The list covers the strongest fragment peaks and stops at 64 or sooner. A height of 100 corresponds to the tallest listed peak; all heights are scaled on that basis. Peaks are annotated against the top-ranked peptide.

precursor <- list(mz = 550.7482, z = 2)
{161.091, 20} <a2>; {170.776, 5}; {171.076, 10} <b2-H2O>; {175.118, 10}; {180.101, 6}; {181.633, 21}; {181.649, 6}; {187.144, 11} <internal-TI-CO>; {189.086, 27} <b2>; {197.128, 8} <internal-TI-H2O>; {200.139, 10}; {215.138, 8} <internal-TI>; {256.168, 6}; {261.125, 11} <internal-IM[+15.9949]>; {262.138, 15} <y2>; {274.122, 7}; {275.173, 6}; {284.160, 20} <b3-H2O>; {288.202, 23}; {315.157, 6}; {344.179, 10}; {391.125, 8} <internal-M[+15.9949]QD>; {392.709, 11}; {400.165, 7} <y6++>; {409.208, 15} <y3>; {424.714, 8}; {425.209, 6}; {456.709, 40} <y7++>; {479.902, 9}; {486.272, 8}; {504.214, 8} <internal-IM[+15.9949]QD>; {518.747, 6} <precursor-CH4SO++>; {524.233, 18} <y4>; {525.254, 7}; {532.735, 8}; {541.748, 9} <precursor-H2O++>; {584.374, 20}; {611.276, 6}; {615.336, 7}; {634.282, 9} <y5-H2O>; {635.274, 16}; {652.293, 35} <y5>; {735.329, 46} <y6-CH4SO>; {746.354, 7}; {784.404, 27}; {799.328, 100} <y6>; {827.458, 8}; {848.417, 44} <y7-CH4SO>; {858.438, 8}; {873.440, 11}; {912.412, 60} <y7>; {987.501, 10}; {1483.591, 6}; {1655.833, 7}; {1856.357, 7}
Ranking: {"STIM[+15.9949]QDFDK": "confident"}
Chemical formula: C46H73N11O18S | Mass error: -3.4 ppm | Share of listed intensity explained: 63% | Backbone bonds with an ion: 6 of 8 | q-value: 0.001 | From protein: Meiotic sister chromatid recombination protein 1 (MSC1, Q03104) | Position in protein: 419-427 | Organism: Saccharomyces cerevisiae | Measured neutral mass: 1099.482 Da | Specificity: one end was not made by the enzyme | Order taken from the database: S1-T2, D8-K9

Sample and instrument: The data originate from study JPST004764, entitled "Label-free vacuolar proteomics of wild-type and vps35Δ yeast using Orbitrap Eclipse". Sample organism: Saccharomyces cerevisiae. Sample details: strain: BY4741; material: isolated vacuoles; genotype: wild type; time: stationary phase. Peptides were produced with trypsin as the protease. Recorded with HCD fragmentation (instrument: Orbitrap Eclipse).